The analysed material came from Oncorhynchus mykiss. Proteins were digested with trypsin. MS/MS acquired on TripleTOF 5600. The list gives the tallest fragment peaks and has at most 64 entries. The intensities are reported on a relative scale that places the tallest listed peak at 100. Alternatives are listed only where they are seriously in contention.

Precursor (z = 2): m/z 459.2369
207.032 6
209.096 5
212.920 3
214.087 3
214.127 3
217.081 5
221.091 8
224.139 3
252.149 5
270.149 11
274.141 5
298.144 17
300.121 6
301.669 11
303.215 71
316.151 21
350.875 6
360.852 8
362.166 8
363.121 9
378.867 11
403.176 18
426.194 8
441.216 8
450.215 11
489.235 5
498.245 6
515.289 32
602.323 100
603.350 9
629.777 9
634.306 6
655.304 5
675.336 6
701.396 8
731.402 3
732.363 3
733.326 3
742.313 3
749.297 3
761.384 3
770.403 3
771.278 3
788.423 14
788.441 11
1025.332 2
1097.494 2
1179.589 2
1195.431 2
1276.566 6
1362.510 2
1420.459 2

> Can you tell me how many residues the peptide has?
8 residues.

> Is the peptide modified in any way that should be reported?
Yes. Modification entry: acetylation on the N-terminus.

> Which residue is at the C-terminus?
R = arginine.

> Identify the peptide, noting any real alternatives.
- (+42.01)-SSVSPDKR [0.99]

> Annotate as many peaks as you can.
602.323: y5; 303.215: y2; 515.289: y4; 316.151: b3; 403.176: b4; 298.144: b3-H2O; 788.423: y7; 301.669: y5 2+; 701.396: y6; 217.081: b2; 274.141: SVS internal; 770.403: y7-H2O

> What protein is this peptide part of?
Transaldolase (A0A8C7R2N5), residues 94 to 101; it is shared, with other genes numbering 4.

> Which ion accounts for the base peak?
The ion at m/z 602.323 is y5, corresponding to the last 5 residues (SPDKR), charge 1+.